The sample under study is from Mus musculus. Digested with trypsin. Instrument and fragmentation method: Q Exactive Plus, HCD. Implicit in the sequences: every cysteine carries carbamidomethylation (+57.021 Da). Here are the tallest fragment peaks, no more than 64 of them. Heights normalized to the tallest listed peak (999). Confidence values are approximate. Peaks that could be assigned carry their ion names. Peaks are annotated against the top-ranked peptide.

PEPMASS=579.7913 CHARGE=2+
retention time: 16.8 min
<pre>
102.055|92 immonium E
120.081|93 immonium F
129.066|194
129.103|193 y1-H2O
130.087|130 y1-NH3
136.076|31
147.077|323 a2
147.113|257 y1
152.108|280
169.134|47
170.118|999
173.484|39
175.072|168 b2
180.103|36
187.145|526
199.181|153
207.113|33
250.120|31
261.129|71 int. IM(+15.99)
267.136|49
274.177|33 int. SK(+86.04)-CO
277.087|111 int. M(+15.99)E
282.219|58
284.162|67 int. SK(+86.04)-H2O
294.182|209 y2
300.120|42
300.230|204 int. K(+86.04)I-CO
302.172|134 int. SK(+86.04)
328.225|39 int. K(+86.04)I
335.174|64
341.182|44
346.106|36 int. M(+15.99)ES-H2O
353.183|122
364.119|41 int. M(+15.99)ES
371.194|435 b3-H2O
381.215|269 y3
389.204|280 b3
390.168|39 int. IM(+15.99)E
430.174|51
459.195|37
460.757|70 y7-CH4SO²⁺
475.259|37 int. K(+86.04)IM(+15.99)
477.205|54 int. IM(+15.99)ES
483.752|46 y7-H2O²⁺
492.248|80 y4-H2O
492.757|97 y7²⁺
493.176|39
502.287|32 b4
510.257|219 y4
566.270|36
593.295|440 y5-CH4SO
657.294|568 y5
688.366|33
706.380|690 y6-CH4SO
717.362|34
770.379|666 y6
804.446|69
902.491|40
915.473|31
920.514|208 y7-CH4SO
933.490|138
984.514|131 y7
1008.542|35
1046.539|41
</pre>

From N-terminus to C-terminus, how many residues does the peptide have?
A total of 9 residues.

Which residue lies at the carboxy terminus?
The residue is lysine (K).

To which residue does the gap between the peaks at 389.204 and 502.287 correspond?
gap=113.083; residue=leucine or isoleucine (L/I); residue mass=113.084

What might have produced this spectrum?
SSK(+86.04)IM(+15.99)ESFK
Confidence: 0.90

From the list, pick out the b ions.
b2, b3 and b4.

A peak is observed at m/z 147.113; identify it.
The peak at m/z 147.113 comes from y1, that is, the last residue (K), charge 1+.